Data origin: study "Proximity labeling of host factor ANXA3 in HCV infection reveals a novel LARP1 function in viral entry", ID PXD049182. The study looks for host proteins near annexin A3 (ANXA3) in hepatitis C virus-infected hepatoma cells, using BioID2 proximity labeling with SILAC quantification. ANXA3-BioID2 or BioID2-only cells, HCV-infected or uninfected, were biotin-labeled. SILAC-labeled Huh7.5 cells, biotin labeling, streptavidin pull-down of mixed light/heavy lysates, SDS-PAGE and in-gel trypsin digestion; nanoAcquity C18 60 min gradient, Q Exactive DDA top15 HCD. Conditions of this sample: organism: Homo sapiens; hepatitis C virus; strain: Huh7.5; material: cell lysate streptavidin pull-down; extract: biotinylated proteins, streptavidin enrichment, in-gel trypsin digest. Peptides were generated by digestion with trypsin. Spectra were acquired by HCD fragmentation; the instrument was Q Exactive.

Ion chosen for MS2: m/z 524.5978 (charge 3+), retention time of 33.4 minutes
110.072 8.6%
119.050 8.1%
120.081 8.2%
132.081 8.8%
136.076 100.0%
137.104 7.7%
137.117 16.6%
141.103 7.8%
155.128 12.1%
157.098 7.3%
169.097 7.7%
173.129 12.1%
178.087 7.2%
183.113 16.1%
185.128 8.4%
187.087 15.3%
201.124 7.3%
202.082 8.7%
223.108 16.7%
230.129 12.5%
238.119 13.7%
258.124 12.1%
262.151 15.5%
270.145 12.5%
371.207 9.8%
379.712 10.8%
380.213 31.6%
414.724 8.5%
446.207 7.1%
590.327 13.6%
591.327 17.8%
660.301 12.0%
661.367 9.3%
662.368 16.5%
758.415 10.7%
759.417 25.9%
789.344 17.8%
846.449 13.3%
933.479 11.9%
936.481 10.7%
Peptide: YSNSALGHVNC[Carbamidomethyl]TIK[Label:13C(6)15N(2)]
Match probability: 0.55
Next best: none close
Neutral mass: 1570.772 Da
Matched peaks:
110.072 8.6% Imm-H
119.050 8.1% unassigned
120.081 8.2% unassigned
132.081 8.8% unassigned
136.076 100.0% Imm-Y
137.104 7.7% unassigned
137.117 16.6% y1-H2O
141.103 7.8% unassigned
155.128 12.1% y1
157.098 7.3% unassigned
169.097 7.7% unassigned
173.129 12.1% unassigned
178.087 7.2% unassigned
183.113 16.1% unassigned
185.128 8.4% unassigned
187.087 15.3% unassigned
201.124 7.3% unassigned
202.082 8.7% unassigned
223.108 16.7% a2
230.129 12.5% unassigned
238.119 13.7% unassigned
258.124 12.1% unassigned
262.151 15.5% unassigned
270.145 12.5% unassigned
371.207 9.8% unassigned
379.712 10.8% unassigned
380.213 31.6% unassigned
414.724 8.5% unassigned
446.207 7.1% unassigned
590.327 13.6% unassigned
591.327 17.8% unassigned
660.301 12.0% unassigned
661.367 9.3% unassigned
662.368 16.5% unassigned
758.415 10.7% unassigned
759.417 25.9% unassigned
789.344 17.8% unassigned
846.449 13.3% unassigned
933.479 11.9% unassigned
936.481 10.7% y8